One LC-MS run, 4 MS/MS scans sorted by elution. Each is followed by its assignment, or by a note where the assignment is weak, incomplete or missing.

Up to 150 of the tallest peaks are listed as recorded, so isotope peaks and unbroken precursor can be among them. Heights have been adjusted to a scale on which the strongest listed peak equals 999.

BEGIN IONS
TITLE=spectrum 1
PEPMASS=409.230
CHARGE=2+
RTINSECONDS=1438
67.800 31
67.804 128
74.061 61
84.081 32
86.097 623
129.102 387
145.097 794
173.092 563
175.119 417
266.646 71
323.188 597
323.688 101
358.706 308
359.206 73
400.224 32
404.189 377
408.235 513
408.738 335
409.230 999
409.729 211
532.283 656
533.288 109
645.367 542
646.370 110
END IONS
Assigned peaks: 74.061 a1; 84.081 imm(K-NH3); 86.097 imm(L/I); 145.097 a2; 173.092 b2; 175.119 y1; 266.646 y4²⁺; 323.188 y5²⁺; 323.688 y5²⁺+i; 358.706 y6²⁺; 359.206 y6²⁺+i; 400.224 precursor-H2O²⁺; 404.189 y3; 409.230 precursor²⁺; 409.729 precursor²⁺+i; 532.283 y4; 533.288 y4+i; 645.367 y5; 646.370 y5+i
Best candidate: TALKNDR
Confidence in the match: 0.85
Formula: C33H60N12O12
Theoretical neutral mass: 816.4454 Da
Cleavages seen: 5 of 6
Protein's organism: Pseudomonas putida

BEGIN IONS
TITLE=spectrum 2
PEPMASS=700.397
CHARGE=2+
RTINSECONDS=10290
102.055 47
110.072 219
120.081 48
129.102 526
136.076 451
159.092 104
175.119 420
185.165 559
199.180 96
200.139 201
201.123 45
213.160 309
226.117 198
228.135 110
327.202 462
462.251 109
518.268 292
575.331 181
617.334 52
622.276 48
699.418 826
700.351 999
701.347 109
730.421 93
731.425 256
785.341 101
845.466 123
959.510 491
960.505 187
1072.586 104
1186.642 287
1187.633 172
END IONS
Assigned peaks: none made
Best candidate: no reliable match

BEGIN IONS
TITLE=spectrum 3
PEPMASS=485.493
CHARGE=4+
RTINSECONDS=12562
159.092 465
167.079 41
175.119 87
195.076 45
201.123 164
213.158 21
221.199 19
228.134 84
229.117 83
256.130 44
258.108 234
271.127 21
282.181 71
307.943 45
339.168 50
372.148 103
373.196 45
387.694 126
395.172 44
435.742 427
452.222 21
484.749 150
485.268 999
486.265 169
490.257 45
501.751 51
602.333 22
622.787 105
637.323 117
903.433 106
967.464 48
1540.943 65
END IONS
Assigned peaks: none made
Best candidate: no peptide assigned

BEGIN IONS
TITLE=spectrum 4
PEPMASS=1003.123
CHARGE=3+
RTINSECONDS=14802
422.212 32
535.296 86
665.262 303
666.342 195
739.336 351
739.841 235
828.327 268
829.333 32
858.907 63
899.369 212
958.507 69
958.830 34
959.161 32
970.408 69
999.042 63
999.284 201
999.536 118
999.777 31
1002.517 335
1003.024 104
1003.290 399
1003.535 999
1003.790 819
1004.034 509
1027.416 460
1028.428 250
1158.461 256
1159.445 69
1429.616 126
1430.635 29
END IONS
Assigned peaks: 422.212 b4; 665.262 y6; 828.327 y7; 829.333 y7+i; 899.369 y8; 970.408 y9; 1027.416 y10; 1028.428 y10+i; 1158.461 y11; 1429.616 y14
Best candidate: NHAVVM(ox)PDADLDNAVSALMGAAYGSC(cam)GER
Confidence in the match: 0.90
Formula: C123H195N37O45S3
Theoretical neutral mass: 3006.3270 Da
Cleavages seen: 8 of 28
Protein's organism: Pseudomonas putida

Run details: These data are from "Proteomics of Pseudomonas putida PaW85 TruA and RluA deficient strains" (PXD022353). organism=Pseudomonas putida KT2440. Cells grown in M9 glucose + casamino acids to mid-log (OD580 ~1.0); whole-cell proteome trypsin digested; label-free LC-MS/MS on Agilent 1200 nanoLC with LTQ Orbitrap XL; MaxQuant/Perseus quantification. Enzymatic digestion was performed using trypsin. The instrument in this experiment was LTQ Orbitrap XL.